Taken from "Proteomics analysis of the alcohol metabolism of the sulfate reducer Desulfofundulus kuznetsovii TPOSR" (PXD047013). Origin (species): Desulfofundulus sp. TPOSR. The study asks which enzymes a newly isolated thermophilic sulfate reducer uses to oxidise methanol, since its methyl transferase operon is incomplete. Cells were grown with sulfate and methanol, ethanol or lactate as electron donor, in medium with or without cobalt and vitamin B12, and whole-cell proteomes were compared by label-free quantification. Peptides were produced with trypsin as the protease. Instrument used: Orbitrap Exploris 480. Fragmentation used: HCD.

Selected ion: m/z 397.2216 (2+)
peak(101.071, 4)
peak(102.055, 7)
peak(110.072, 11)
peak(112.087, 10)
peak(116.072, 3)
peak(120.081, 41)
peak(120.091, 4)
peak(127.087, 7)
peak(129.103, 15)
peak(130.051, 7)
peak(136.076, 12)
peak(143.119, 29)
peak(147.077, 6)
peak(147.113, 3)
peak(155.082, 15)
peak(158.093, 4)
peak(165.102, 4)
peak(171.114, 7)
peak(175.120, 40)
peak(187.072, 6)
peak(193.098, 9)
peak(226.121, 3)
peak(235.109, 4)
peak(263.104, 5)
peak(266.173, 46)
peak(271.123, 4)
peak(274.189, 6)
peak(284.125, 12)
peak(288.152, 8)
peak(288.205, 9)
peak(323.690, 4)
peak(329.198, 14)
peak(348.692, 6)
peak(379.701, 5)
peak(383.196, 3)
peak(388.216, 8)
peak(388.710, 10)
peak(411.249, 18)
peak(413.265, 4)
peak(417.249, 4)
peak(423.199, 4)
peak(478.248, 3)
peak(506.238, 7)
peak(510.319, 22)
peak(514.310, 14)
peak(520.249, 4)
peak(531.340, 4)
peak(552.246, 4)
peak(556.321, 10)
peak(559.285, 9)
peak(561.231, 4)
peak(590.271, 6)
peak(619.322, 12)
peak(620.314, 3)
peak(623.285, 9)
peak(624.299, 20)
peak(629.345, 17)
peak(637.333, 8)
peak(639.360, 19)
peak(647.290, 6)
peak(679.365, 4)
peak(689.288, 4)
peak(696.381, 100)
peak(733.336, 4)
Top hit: PGEVHVR
Assignment confidence: confident
Calculated mass: 792.4242 Da
Mass error: +5.6 ppm
Backbone bonds with an ion: 6 of 6
Neutral mass: 792.429 Da
Matched peaks:
peak(101.071, 4) ?
peak(102.055, 7) E immonium
peak(110.072, 11) H immonium
peak(112.087, 10) R-NH3 immonium
peak(116.072, 3) ?
peak(120.081, 41) ?
peak(120.091, 4) ?
peak(127.087, 7) a(2)+
peak(129.103, 15) ?
peak(130.051, 7) ?
peak(136.076, 12) ?
peak(143.119, 29) ?
peak(147.077, 6) ?
peak(147.113, 3) ?
peak(155.082, 15) b(2)+
peak(158.093, 4) y(1)-NH3+
peak(165.102, 4) ?
peak(171.114, 7) ?
peak(175.120, 40) y(1)+
peak(187.072, 6) internal GE
peak(193.098, 9) ?
peak(226.121, 3) ?
peak(235.109, 4) ?
peak(263.104, 5) ?
peak(266.173, 46) ?
peak(271.123, 4) ?
peak(274.189, 6) y(2)+
peak(284.125, 12) b(3)+
peak(288.152, 8) ?
peak(288.205, 9) ?
peak(323.690, 4) ?
peak(329.198, 14) ?
peak(348.692, 6) y(6)++
peak(379.701, 5) ?
peak(383.196, 3) b(4)+
peak(388.216, 8) parent-H2O++
peak(388.710, 10) parent-NH3++
peak(411.249, 18) y(3)+
peak(413.265, 4) ?
peak(417.249, 4) ?
peak(423.199, 4) internal GEVH
peak(478.248, 3) ?
peak(506.238, 7) ?
peak(510.319, 22) y(4)+
peak(514.310, 14) ?
peak(520.249, 4) b(5)+
peak(531.340, 4) ?
peak(552.246, 4) ?
peak(556.321, 10) ?
peak(559.285, 9) ?
peak(561.231, 4) ?
peak(590.271, 6) ?
peak(619.322, 12) b(6)+
peak(620.314, 3) ?
peak(623.285, 9) ?
peak(624.299, 20) ?
peak(629.345, 17) ?
peak(637.333, 8) ?
peak(639.360, 19) y(5)+
peak(647.290, 6) ?
peak(679.365, 4) ?
peak(689.288, 4) ?
peak(696.381, 100) y(6)+
peak(733.336, 4) ?